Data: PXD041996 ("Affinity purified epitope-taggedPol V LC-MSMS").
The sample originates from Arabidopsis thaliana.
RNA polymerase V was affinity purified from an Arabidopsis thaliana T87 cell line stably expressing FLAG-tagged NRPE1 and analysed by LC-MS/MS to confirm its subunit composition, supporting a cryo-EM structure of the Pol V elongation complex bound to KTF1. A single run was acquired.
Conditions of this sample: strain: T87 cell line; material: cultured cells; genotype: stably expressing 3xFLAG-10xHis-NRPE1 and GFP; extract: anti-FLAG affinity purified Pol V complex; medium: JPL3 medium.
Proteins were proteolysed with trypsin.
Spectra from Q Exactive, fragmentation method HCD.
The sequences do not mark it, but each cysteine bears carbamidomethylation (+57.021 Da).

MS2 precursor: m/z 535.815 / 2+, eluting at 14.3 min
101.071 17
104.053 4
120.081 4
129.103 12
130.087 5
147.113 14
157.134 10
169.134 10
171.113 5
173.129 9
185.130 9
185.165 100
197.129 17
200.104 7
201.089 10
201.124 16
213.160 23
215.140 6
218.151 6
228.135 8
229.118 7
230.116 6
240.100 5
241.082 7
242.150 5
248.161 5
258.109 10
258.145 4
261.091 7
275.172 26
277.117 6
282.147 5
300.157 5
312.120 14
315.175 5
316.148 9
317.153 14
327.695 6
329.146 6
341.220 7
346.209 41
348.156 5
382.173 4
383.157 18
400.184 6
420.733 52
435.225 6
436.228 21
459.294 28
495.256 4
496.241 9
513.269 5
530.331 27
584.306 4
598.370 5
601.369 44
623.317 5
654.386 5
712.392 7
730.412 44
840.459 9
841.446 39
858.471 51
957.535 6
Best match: LVQEAALAGAK
Reliability: almost certain, 99%
PTMs: none
Matched intensity: 73%
Measured neutral mass: 1069.615 Da
Residues the ladder does not order: none
Interpreted peaks: imm(Q) at 101.071, y1-H2O at 129.103, y1-NH3 at 130.087, y1 at 147.113, int AL-CO at 157.134, int AL at 185.130, a2 at 185.165, int AGA at 200.104, int EA at 201.089, y2-NH3 at 201.124, b2 at 213.160, y2 at 218.151, int VQ at 228.135, int QE-CO at 230.116, int QE-H2O at 240.100, int LAG at 242.150, int QE at 258.109, y3-NH3 at 258.145, y3 at 275.172, int QEA at 329.146, b3 at 341.220, y4 at 346.209, int QEAA at 400.184, y9-H2O++ at 420.733, y5 at 459.294, y6 at 530.331, y7 at 601.369, y8 at 730.412, y9-H2O at 840.459, y9-NH3 at 841.446, y9 at 858.471, y10 at 957.535